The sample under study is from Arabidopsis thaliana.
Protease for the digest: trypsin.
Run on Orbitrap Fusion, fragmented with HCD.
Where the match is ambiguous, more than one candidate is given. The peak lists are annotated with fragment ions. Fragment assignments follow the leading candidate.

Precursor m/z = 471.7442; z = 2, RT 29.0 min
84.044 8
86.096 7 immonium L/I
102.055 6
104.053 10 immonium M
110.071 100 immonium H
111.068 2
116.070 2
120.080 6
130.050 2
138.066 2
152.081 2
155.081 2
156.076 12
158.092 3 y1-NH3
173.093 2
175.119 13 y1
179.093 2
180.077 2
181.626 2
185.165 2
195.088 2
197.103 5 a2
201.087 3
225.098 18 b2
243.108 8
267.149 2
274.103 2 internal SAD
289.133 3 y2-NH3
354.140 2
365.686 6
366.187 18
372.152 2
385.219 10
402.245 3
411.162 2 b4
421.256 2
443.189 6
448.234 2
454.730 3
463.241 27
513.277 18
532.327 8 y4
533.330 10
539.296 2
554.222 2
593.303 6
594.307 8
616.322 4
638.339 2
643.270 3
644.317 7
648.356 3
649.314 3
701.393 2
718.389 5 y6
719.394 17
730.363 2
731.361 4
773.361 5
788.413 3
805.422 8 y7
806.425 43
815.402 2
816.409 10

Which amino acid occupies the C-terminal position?
Arginine, i.e. R.

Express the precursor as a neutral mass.
941.474 Da, i.e. (m/z − 1.00728) × 2.

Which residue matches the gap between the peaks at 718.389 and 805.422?
Taking the difference yields 87.033, in agreement with serine (S), residue mass 87.032.

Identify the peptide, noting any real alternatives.
HSADLLMR (prob. 98%)

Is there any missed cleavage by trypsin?
None were missed.

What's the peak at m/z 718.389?
The peak at m/z 718.389 is assigned to y6, which represents the last 6 residues (ADLLMR), charge 1+.